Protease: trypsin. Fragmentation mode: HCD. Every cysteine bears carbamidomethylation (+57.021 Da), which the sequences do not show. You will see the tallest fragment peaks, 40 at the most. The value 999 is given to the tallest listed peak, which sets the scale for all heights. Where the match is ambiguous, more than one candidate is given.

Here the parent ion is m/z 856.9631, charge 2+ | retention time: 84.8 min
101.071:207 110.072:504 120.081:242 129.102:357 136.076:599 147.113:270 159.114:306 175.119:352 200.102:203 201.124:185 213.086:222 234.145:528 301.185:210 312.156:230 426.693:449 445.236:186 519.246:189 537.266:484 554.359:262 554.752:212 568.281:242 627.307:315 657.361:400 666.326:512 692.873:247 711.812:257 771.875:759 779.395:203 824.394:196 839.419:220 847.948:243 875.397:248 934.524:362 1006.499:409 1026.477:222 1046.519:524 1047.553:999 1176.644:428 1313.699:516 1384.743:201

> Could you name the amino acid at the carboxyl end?
Lysine [K].

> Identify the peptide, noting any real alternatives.
ASGIAHEISSTAQLLSK
Probability: 99%

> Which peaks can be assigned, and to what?
y1 at 147.113, y2 at 234.145, y9 at 934.524, y11 at 1176.644, y12 at 1313.699, y12++ at 657.361, y13 at 1384.743, y13++ at 692.873, b7 at 666.326, b8 at 779.395, b13++ at 627.307, y1-H2O at 129.102, prec-H2O++ at 847.948, immonium Q at 101.071, immonium H at 110.072

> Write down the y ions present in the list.
y1, y2, y9, y11, y12 and y13.

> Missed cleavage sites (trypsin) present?
None were missed.

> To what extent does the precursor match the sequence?
+0.7 ppm, based on a calculated m/z of 856.9625.